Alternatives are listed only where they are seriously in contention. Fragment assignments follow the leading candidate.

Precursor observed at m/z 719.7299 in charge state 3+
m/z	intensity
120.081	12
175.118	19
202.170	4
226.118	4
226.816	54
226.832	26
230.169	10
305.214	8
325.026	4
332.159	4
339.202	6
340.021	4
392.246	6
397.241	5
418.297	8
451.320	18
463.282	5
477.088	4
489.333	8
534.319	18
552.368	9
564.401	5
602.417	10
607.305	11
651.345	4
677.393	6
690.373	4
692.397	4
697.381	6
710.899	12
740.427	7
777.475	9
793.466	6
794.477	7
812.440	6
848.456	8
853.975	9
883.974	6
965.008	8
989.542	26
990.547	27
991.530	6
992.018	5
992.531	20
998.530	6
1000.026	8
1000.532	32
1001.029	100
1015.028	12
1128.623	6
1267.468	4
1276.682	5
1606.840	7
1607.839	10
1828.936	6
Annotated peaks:
175.12 → y1 +R
226.12 → y3^2+ +FE
651.35 → y5 +IS
989.54 → y8 +PQL
812.44 → y13^2+
392.25 → b1 +[+304.2071]-S
463.28 → b2 +A
534.32 → b3 +A
697.38 → b10^2+
853.98 → b13^2+ +LIS
1128.62 → y9-NH3
1606.84 → y13-NH3
332.16 → internal-PSF
339.20 → internal-PQL
120.08 → imm. F
305.21 → cleaved tag
990.55 → y8 13C
1607.84 → y13-NH3 13C
Interpretation: [+304.2071]-SAAPSFFRPQLISFER [firm]
Calculated mass: 2156.1703 Da; Protein match: EcxA zinc-binding domain-containing protein (Bd0607, Q6MQ74); Residues: 73-88; Species: Bdellovibrio bacteriovorus

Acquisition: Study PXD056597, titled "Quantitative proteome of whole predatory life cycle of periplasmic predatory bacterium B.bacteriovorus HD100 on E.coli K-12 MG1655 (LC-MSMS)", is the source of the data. This one is from Bdellovibrio bacteriovorus HD100. Sample details: strain: HD100 and K-12 MG1655; material: cell pellet; genotype: wild type; medium: Ca/HEPES buffer. Proteins were proteolysed with trypsin. Instrument used: Orbitrap Fusion Lumos.